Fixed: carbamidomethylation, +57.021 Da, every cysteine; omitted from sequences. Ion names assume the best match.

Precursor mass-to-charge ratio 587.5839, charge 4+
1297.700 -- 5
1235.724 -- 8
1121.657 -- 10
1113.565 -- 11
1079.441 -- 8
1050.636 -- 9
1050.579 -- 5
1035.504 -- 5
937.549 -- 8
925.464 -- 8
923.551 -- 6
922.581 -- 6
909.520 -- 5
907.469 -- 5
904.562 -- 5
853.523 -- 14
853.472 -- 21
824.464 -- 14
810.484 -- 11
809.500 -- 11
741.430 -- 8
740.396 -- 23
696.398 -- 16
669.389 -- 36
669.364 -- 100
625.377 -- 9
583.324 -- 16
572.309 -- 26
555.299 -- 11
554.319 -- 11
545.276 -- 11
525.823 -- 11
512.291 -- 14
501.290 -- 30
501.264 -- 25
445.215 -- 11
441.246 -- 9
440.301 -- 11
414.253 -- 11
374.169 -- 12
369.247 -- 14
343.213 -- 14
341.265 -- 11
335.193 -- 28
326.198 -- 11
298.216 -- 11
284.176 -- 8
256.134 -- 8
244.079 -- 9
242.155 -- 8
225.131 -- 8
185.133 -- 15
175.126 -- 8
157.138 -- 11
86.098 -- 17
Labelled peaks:
343.213 y3 +PAR
414.253 y4 +A
501.290 y5 +S
572.309 y6 +A
669.364 y7 +P
335.193 y7 2+
740.396 y8 +A
1113.565 y11 +MEL
1297.700 y13 +AL
185.133 b2 +AL
298.216 b3 +L
369.247 b4 +A
554.319 b6 +GQ
625.377 b7 +A
696.398 b8 +A
809.500 b9 +L
922.581 b10 +L
1050.636 b11 +Q
1121.657 b12 +A
555.299 y6-NH3
853.472 y17-NH3 2+
904.562 b10-H2O
583.324 prec-NH3 4+
445.215 internal ALME
86.098 immonium L/I
Proposed peptides:
1. ALLAGQAALLQALMELAPASAPAR: 0.99
Modifications: none | Precursor mass error: -1.2 ppm | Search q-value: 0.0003 | Protein match: Protein HGH1 homolog (HGH1, Q9BTY7) | Location: 56-79 | Species: Homo sapiens | Stretches of unproven order: A1-L2, G5-Q6, M14-L16, P22-R24

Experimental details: Taxonomy: Homo sapiens. Recorded for this sample: material: induced pluripotent stem cells; strain: 32R1-P32. The peptides result from digestion with trypsin. Source instrument: TripleTOF 5600.